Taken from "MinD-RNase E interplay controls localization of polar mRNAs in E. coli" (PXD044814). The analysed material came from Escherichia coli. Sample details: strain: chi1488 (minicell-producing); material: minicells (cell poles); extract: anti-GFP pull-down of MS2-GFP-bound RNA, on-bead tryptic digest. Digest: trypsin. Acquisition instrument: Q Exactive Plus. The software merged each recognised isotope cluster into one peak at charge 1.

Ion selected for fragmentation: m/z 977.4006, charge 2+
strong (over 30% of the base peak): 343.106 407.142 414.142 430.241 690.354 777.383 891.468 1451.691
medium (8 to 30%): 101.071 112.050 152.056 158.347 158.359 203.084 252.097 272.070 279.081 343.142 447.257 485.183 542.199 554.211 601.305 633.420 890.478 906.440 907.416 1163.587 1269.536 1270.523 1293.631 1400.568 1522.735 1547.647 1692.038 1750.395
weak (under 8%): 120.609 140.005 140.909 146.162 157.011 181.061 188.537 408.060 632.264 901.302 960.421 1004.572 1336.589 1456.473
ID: M[Oxidation]MQFMTM[Oxidation]DGTFGNPASR
Estimated probability: 0.55
Not ruled out: MM[Oxidation]QFMTM[Oxidation]DGTFGNPASR, probability 0.35
Measured neutral mass: 1952.787 Da
Peak labels (top candidate): 430.241 (y4), 407.142 (b3), 279.081 (b2), 601.305 (y6), 906.440 (y9), 1547.647 (y14), 1400.568 (y13), 554.211 (b4), 1269.536 (y12), 101.071 (imm. Q), 343.142 (b3-CH4SO), 1336.589 (y13-CH4SO)